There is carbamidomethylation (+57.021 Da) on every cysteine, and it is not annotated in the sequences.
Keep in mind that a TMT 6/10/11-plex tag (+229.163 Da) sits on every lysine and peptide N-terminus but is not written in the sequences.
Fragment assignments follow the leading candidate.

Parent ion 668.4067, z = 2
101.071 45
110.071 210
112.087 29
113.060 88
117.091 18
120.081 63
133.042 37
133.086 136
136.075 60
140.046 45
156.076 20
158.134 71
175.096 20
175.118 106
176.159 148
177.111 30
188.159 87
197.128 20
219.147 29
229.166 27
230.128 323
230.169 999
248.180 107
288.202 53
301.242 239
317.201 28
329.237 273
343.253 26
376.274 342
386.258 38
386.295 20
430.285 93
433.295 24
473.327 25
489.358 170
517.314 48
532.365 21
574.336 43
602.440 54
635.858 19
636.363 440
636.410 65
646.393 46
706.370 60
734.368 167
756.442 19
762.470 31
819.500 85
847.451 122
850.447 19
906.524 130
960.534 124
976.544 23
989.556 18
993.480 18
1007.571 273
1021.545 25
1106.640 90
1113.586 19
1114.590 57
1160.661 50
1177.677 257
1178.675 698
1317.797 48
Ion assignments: y1 376.274; y2 489.358; y3 602.440; y4 762.470; y5 819.500; y6 906.524; y7 1007.571; b1 329.237; b2 430.285; b3 517.314; b4 574.336; b5 734.368; b6 847.451; b7 960.534; y7-H2O 989.556; a1 301.242; a5 706.370; imm(C(cam)) 133.042; cleaved tag 230.169
Ranking:
1. VTSGCILK (99%)
Modified residues: only the fixed ones; Molecular formula: C53[13C]8H108N12[15N]2O16S; Mass error: -0.7 ppm; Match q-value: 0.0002; From protein: F-box/LRR-repeat protein 8 (NEMVEDRAFT_v1g245128, A7SGI7); Position in protein: 188-195; Precursor neutral mass: 1334.799 Da; Order taken from the database: none

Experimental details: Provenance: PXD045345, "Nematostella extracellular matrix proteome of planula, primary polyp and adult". Material from Nematostella vectensis was analysed. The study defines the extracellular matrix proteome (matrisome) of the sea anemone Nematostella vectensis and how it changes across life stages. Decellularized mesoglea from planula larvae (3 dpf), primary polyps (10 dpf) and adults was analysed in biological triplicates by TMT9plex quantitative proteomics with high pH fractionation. The sample: material: decellularized mesoglea (extracellular matrix). The peptides come from proteins digested with trypsin. MS instrument: Q Exactive.